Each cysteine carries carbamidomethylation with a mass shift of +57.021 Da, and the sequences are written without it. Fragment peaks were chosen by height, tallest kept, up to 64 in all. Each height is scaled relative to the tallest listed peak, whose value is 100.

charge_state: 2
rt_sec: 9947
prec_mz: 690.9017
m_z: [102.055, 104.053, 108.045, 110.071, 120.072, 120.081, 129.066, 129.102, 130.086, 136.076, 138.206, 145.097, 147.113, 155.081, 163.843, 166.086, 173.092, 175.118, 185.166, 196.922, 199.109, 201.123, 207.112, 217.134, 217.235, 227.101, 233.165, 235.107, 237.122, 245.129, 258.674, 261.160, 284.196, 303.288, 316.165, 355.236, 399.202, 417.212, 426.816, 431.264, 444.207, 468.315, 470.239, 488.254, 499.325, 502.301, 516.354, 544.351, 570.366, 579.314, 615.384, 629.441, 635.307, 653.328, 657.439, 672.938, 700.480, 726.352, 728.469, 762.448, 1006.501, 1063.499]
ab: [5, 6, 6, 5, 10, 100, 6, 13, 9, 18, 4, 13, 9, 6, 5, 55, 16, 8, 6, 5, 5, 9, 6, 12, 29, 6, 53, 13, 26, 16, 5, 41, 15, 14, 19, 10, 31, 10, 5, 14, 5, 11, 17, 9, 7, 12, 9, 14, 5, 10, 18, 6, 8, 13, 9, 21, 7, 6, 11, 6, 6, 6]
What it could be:
#1 FLLGLLAPFATAF | very high
Formula: C71H105N13O15 | Explained intensity: 55% | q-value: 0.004 | Source protein: Neutral amino acid transporter A (SLC1A4, P43007) | Organism: Homo sapiens | Precursor neutral mass: 1379.789 Da
Fragment annotation: imm F at 120.081; AT-CO internal at 145.097; AT-H2O internal at 155.081; y1 at 166.086; AT internal at 173.092; PF-CO internal at 217.134; a2 at 233.165; y2 at 237.122; PF internal at 245.129; b2 at 261.160; LLG internal at 284.196; APF internal at 316.165; GLLA internal at 355.236; PFAT internal at 417.212; b4 at 431.264; a5 at 516.354; b5 at 544.351; a6 at 629.441; y6 at 653.328; b6 at 657.439; b7 at 728.469

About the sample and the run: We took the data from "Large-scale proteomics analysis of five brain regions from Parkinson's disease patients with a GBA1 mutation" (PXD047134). Origin (species): Homo sapiens. Sample conditions: material: brain tissue; clinical group: idiopathic Parkinson's disease. The proteins had been digested by trypsin. The instrument in this experiment was Q Exactive HF; ions were fragmented by HCD.